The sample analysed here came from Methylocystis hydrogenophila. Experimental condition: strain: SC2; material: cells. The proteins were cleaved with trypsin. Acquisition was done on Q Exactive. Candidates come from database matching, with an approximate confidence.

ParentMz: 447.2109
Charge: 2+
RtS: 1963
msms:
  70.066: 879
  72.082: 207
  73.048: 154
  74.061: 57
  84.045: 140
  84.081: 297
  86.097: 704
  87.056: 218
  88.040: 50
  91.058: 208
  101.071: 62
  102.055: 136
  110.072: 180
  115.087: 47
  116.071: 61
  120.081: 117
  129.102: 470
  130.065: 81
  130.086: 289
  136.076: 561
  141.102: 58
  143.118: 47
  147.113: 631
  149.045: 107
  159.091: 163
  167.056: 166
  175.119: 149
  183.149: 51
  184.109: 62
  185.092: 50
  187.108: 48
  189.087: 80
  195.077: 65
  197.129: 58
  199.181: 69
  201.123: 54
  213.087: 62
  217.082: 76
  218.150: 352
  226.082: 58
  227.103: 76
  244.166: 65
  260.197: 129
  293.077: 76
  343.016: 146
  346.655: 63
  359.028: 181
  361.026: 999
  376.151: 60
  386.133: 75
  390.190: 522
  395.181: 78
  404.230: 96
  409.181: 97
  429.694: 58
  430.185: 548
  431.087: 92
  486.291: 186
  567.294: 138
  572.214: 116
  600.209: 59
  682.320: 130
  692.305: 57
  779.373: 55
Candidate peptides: {"NPDYWAK": "99%"}
Mods: none | Calculated mass: 892.4079 Da | Share of listed intensity explained: 45% | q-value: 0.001 | Precursor neutral mass: 892.407 Da
Peak assignments:
mz,ion
70.066,immonium P
84.081,immonium K-17
87.056,a1
88.040,immonium D
129.102,y1-18
130.086,y1-17
136.076,immonium Y
147.113,y1
159.091,immonium W
184.109,a2
195.077,b2-17
201.123,y2-17
218.150,y2
376.151,PDY internal
390.190,y6^2
404.230,y3
567.294,y4
682.320,y5
779.373,y6